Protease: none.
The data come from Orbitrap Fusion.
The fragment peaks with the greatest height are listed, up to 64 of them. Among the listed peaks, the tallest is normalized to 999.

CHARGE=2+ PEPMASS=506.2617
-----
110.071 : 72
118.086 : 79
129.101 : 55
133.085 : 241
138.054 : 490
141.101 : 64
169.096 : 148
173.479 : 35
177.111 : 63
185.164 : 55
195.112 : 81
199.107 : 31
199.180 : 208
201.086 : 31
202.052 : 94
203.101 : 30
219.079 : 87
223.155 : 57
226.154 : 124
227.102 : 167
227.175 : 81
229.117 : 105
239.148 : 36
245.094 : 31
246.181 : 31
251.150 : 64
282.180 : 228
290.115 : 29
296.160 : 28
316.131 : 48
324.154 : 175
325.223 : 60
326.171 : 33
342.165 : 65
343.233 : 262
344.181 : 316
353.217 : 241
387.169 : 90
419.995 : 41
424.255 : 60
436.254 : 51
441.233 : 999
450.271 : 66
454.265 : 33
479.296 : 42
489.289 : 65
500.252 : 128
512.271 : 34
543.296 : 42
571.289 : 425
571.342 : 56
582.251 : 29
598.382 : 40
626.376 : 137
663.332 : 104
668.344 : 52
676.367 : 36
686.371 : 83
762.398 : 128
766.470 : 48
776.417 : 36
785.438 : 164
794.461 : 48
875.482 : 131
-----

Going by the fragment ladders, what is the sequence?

The precursor at m/z 506.2617, charge 2+, has a neutral mass of 1010.509 Da.

y ions in order from the C-terminus, measured from water plus a proton (19.018):
y1 118.086: +99.068 = V
y3 344.181: +226.095 = possibly E + P
y4 441.233: +97.052 = P
y5 512.271: +71.038 = A
Difference between MH+ and the last y ion: 499.25 = residues left unassigned

We read the b series from the N-terminus, starting from a proton (1.007):
b2 219.079: +218.072 = possibly A + M(+15.99), or M + S
b3 316.131: +97.052 = P
b4 387.169: +71.038 = A
b5 500.252: +113.083 = L/I
b6 571.289: +71.037 = A
b7 668.344: +97.055 = P
From the final b ion to the whole peptide (MH+ minus water): 325.16 = residues left unassigned

Sequence with mass gaps: [218.072]PALAP[226.095]V. L is written for L/I.

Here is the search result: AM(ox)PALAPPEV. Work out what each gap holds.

The gap of 218.072 is AM(ox), calculated 218.073.
The gap of 226.095 is PE, calculated 226.095.
The peptide's calculated mass is 1010.511 Da.

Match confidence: very strong
Fragment assignments:
y_4: 441.233
b_6: 571.289
y_3: 344.181
internal PALA: 353.217
internal PAL: 282.180
internal PPE: 324.154
b_5: 500.252
y_2-H2O: 229.117
b_4: 387.169
b_2: 219.079
y_1: 118.086
internal PALAP: 450.271
b_7: 668.344
b_5-CH4SO: 436.254
b_3: 316.131
a_6: 543.296
y_5: 512.271
y_3-H2O: 326.171
Probable second peptide in the scan: LLVDVEPKV/2 at m/z 506.31, with b_2 227.175, y_2 246.181, y_3 343.233, y_5 571.342, y_6 686.371, y_7 785.438